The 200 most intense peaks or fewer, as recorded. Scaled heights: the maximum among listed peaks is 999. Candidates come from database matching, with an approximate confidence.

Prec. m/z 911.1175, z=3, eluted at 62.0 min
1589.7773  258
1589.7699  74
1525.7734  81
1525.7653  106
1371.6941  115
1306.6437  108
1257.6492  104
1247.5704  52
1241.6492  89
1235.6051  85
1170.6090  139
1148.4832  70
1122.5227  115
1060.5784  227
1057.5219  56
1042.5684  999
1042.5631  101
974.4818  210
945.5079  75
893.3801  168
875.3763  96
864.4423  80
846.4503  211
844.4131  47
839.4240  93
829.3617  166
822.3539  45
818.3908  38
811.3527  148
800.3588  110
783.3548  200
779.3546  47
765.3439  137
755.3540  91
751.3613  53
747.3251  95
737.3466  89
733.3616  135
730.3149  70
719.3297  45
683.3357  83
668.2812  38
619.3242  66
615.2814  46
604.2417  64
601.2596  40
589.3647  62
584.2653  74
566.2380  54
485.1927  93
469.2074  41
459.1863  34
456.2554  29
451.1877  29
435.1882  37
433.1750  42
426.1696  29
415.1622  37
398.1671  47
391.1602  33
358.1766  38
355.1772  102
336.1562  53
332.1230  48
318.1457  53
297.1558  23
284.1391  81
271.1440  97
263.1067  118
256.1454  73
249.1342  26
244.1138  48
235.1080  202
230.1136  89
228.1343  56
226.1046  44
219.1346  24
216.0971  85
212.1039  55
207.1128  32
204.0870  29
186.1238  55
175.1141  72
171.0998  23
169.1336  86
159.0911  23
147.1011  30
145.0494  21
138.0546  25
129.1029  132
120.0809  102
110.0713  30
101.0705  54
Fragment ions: none made
Candidates: none found

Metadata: Proteins were subjected to digestion with trypsin.